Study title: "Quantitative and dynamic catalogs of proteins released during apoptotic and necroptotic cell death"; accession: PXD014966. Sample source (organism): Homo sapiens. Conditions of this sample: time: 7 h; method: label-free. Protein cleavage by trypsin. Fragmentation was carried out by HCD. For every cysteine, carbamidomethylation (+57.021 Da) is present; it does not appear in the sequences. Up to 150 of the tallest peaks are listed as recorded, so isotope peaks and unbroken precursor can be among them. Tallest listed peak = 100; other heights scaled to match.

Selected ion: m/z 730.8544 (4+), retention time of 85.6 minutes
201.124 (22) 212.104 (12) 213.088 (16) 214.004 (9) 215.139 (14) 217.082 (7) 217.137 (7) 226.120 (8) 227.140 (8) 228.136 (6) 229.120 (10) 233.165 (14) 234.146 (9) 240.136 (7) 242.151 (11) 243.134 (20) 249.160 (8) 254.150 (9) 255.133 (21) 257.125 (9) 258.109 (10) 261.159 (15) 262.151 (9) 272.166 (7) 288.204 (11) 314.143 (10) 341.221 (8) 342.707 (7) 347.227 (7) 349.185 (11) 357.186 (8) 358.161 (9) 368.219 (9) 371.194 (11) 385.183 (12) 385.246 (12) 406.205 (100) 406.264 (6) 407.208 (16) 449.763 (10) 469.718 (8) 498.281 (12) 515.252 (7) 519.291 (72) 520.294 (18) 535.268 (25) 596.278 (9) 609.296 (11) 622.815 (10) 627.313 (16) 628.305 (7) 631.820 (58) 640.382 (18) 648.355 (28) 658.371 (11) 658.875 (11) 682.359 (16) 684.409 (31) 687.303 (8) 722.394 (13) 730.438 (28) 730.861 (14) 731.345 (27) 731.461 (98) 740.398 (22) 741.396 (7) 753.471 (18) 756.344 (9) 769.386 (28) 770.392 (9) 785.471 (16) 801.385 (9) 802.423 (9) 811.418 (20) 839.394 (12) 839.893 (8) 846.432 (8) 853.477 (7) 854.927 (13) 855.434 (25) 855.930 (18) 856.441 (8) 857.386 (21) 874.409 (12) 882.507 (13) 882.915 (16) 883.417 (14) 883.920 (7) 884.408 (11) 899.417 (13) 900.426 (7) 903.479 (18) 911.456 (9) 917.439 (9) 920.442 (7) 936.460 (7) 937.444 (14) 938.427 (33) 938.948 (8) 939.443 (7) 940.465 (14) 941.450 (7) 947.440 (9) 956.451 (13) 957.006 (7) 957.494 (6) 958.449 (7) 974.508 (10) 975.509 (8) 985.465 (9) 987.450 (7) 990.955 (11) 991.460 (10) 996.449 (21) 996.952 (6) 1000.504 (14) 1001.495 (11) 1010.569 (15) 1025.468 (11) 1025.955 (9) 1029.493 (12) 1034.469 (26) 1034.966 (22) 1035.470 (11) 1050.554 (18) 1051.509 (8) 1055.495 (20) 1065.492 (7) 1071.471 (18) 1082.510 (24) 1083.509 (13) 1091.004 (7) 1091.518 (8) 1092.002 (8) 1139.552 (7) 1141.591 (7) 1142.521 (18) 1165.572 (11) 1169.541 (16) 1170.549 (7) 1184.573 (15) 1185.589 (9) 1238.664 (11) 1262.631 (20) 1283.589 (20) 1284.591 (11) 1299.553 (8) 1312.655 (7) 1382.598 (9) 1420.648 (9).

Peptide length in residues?
Peptide length = 30 residues.

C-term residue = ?
Arginine, symbol R.

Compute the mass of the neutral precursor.
Taking the proton mass 1.00728 off the m/z and then multiplying by 4 gives 2919.388 Da.

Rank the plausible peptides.
GGAAGALELLSSESGSLHNSPTDSYLGSSR [99%]

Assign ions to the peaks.
242.151 int GAL, 257.125 b4, 262.151 y2, 314.143 b5, 349.185 y3, 357.186 a6, 371.194 int GALE, 385.183 b6, 406.205 y4, 407.208 y4 isotope, 519.291 y5, 520.294 y5 isotope, 609.296 b8-H2O, 627.313 b8, 682.359 y6, 722.394 b9-H2O, 740.398 b9, 741.396 b9 isotope, 769.386 y7, 770.392 y7 isotope, 839.394 y16++, 839.893 y16++ isotope, 853.477 b10, 874.409 y17-NH3++, 882.915 y17++, 883.417 y17++ isotope, 883.920 y17++ 2nd isotope, 884.408 y8, 938.427 y18-H2O++, 947.440 y18++, 985.465 y9, 990.955 y19++, 991.460 y19++ isotope, 1025.468 y20-H2O++, 1025.955 y20-NH3++, 1034.469 y20++, 1034.966 y20++ isotope, 1035.470 y20++ 2nd isotope, 1065.492 y10-NH3, 1082.510 y10, 1083.509 y10 isotope, 1091.004 y21++, 1169.541 y11, 1170.549 y11 isotope, 1283.589 y12, 1284.591 y12 isotope, 1420.648 y13

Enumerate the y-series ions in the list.
y2, y3, y4, y5, y6, y7, y8, y9, y10, y11, y12, y13, y16, y17, y18, y19, y20 and y21.

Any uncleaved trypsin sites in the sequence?
Count: 0.

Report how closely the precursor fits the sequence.
With a calculated m/z of 730.8534, the error comes to +1.3 ppm.